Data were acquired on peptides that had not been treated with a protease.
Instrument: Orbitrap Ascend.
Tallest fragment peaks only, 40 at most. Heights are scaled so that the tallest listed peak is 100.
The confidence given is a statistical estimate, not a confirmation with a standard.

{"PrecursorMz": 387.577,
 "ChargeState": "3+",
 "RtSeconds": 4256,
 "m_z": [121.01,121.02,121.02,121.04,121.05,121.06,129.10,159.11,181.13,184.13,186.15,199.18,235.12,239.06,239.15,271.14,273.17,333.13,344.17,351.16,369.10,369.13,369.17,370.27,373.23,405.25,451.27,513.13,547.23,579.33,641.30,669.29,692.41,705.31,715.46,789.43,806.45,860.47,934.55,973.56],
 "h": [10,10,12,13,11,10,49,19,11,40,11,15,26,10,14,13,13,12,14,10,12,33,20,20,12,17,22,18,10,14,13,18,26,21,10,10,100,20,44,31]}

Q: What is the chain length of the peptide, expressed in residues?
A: Length: 9 residues.

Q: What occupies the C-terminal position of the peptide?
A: Tyrosine (Y).

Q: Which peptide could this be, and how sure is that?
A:
- LLKNLQLRY 99%

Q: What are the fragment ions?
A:
- y6, 806.45
- y7, 934.55
- y5, 692.41
- y3, 451.27
- a2, 199.18
- y4, 579.33
- y6-17, 789.43

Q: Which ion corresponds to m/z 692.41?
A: What appears at m/z 692.41 is y5, namely the last 5 residues (LQLRY), charge 1+.